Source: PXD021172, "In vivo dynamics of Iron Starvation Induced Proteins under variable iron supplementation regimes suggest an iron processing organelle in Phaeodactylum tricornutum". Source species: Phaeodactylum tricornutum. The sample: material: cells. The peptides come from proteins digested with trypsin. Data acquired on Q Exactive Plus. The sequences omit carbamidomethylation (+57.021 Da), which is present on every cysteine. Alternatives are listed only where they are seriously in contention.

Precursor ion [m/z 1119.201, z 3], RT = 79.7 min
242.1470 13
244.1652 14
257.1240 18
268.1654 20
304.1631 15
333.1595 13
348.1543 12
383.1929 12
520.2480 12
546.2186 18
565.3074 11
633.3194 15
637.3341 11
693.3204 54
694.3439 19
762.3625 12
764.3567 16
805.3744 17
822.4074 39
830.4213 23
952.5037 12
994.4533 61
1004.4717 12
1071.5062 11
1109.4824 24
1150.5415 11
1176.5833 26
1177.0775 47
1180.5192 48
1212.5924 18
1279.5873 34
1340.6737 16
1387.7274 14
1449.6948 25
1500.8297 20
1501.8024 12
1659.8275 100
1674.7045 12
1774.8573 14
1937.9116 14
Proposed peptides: {"AFESELGAQAPLGFYDPLGLVADGDQEKFDR": "90%"}
Modifications: none | Chemical formula: C151H223N37O50 | Calculated mass: 3354.6045 Da | Bonds covered: 15 of 30 | Protein match: Fucoxanthin-chlorophyll a-c binding protein B, chloroplastic (FCPB, Q08585) | Taxon: Phaeodactylum tricornutum | Observed mass: 3354.581 Da | Termini: one end was not made by the enzyme | Order not shown by the fragments: A1-E3, S4-A8, Q9-A10, P11-L12, G13-F14, P17-L18, G19-L20, G24-D25, K28-R31
Peak identities:
* 242.1470 = internal LGA
* 257.1240 = internal GAQ
* 268.1654 = internal PLG
* 348.1543 = b3
* 383.1929 = internal DPLG
* 546.2186 = b5-H2O
* 565.3074 = y4
* 693.3204 = internal PLGFYD
* 694.3439 = y5
* 805.3744 = b8
* 822.4074 = y6
* 830.4213 = y15++
* 994.4533 = y8
* 1004.4717 = b10
* 1071.5062 = y19++
* 1109.4824 = y9
* 1176.5833 = y21++
* 1177.0775 = y21++ isotope
* 1180.5192 = y10
* 1279.5873 = y11
* 1449.6948 = y13
* 1659.8275 = y15
* 1774.8573 = y16
* 1937.9116 = y17